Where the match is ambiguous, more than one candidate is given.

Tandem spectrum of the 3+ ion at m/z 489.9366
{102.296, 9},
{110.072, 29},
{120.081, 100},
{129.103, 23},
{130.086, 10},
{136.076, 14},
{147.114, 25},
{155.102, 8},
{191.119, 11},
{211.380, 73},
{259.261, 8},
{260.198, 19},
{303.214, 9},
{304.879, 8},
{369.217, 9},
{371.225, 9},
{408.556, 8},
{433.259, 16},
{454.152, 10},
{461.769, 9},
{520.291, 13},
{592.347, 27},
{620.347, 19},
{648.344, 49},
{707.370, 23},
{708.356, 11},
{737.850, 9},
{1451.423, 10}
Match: RYLSQIDGFQLK (very high, 99%)
Modified residues: none
Chemical formula: C67H106N18O19
Monoisotopic mass: 1466.7882 Da
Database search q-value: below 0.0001
Explained peaks: imm F = 120.08, y1-H2O = 129.10, y1-NH3 = 130.09, imm Y = 136.08, y1 = 147.11, y2 = 260.20, y3-NH3 = 371.23, b3 = 433.26, b4 = 520.29, y5 = 592.35, b5 = 648.34, y6 = 707.37

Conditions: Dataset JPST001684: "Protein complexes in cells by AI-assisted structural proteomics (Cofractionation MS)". Organism of origin: Bacillus subtilis subsp. subtilis str. 168. Enzyme: trypsin. The mass spectrometer used for acquisition was Q Exactive.